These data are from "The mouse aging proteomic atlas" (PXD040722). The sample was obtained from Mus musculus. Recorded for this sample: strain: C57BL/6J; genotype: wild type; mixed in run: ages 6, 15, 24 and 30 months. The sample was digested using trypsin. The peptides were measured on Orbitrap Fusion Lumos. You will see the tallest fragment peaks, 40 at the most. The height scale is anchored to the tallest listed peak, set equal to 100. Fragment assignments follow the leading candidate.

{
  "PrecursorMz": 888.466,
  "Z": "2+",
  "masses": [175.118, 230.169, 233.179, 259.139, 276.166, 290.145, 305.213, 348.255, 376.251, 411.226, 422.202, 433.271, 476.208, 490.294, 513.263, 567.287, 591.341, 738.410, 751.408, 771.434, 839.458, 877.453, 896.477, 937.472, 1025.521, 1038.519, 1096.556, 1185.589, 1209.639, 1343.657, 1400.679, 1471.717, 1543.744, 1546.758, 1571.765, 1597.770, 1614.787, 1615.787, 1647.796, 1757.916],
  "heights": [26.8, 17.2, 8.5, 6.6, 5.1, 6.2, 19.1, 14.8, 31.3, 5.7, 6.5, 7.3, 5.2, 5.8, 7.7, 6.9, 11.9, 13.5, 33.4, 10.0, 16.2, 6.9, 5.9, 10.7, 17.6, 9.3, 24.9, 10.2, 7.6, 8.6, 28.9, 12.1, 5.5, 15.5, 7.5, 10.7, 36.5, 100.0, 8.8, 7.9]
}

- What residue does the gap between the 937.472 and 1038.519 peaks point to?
  Observed 101.047, residue mass 101.048, matched to threonine (T).

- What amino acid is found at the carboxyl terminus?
  Arginine, R.

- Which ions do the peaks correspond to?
  175.118 (y1); 259.139 (y2-NH3); 276.166 (y2); 305.213 (whole tag); 348.255 (a1); 376.251 (b1); 422.202 (y3-NH3); 433.271 (b2); 490.294 (b3); 567.287 (y4); 591.341 (b4); 738.410 (b5); 751.408 (y6); 839.458 (b6); 896.477 (b7); 937.472 (y8); 1025.521 (b8); 1038.519 (y9); 1096.556 (b9); 1185.589 (y10); 1209.639 (b10); 1343.657 (y12); 1400.679 (y13)

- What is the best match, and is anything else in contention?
  [TMTpro]-AGGTFTGEALQYTR
ID confidence: 99%